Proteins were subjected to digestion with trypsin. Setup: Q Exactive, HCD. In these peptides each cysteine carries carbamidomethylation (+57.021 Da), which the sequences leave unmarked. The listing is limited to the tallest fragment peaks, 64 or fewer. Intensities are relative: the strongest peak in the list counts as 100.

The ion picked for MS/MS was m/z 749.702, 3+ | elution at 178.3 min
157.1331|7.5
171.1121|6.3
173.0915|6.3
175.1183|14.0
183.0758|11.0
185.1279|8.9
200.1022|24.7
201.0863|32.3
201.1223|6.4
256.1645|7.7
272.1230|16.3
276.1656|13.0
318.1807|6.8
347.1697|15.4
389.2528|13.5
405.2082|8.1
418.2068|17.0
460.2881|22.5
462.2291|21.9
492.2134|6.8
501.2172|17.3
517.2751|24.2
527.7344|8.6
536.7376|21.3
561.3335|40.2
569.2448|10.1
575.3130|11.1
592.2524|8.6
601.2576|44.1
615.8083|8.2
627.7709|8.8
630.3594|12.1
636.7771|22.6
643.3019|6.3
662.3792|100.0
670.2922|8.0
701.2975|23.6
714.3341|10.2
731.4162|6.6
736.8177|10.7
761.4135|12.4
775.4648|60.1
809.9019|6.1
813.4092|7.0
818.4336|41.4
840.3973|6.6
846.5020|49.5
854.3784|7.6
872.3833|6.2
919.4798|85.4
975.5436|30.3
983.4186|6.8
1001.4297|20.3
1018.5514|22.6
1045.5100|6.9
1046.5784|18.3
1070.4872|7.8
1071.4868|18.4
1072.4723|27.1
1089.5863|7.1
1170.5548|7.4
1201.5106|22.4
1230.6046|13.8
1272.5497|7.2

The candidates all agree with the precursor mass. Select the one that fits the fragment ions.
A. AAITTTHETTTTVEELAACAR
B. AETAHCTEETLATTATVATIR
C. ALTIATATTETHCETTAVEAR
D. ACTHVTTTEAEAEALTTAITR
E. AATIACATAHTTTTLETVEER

ACTHVTTTEAEAEALTTAITR, listed as D.

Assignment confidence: secure, 99%
Peak assignments: 157.1331 -> internal-AL-CO | 173.0915 -> internal-TA | 175.1183 -> y1 | 183.0758 -> internal-EA-H2O | 185.1279 -> internal-AL | 201.0863 -> internal-EA | 201.1223 -> internal-VT | 272.1230 -> internal-AEA | 276.1656 -> y2 | 389.2528 -> y3 | 460.2881 -> y4 | 492.2134 -> b9-H2O++ | 501.2172 -> b9++ | 527.7344 -> b10-H2O++ | 536.7376 -> b10++ | 561.3335 -> y5 | 569.2448 -> b5 | 592.2524 -> b11-H2O++ | 601.2576 -> b11++ | 627.7709 -> b12-H2O++ | 636.7771 -> b12++ | 662.3792 -> y6 | 670.2922 -> b6 | 701.2975 -> b13++ | 736.8177 -> b14++ | 775.4648 -> y7 | 846.5020 -> y8 | 854.3784 -> b8-H2O | 872.3833 -> b8 | 975.5436 -> y9 | 983.4186 -> b9-H2O | 1001.4297 -> b9 | 1046.5784 -> y10 | 1072.4723 -> b10 | 1201.5106 -> b11 | 1272.5497 -> b12